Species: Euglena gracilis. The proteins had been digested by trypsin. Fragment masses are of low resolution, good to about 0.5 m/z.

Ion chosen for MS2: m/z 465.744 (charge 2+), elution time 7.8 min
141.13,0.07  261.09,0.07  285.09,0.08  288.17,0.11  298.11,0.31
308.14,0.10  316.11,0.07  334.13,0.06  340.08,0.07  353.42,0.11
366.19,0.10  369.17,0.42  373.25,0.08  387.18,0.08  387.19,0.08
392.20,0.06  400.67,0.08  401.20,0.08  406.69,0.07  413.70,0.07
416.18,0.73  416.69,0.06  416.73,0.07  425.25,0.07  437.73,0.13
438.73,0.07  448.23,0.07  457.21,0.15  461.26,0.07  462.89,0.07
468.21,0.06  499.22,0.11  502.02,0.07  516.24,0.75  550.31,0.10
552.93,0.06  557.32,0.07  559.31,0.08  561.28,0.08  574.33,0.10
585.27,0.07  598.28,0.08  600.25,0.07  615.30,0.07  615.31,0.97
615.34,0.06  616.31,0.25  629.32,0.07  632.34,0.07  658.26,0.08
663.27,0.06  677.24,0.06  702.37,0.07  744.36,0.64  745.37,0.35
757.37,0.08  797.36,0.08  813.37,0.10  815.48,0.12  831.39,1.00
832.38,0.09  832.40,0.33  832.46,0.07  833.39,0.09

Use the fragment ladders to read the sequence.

The precursor sits at m/z 465.744 with charge 2+, so the neutral mass is 929.473 Da.

y ladder, starting at 19.018 for water plus a proton, read from the C-terminus:
y? 369.17: +350.15 = an unassigned stretch
y? 516.24: +147.07 = F
y? 615.31: +99.07 = V
y? 744.36: +129.05 = E
y? 831.39: +87.03 = S
Last y ion to whole peptide (MH+): 99.09 = V

That gives VSEVF<350.15>; these steps do not settle the rest.

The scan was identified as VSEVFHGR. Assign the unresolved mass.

HGR weighs 350.181, for the gap of 350.15.
Its calculated mass is 929.472 Da, and the precursor gives 929.473.

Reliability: secure, 99%
Peaks accounted for: {"288.17": "a(3)", "298.11": "b(3)-H2O", "308.14": "y(5)++", "316.11": "b(3)", "369.17": "y(3)", "387.18": "a(4)", "416.18": "y(7)++", "499.22": "y(4)-NH3", "516.24": "y(4)", "598.28": "y(5)-NH3", "615.31": "y(5)", "744.36": "y(6)", "745.37": "y(6) iso1", "813.37": "y(7)-H2O", "831.39": "y(7)", "832.38": "y(7) iso1"}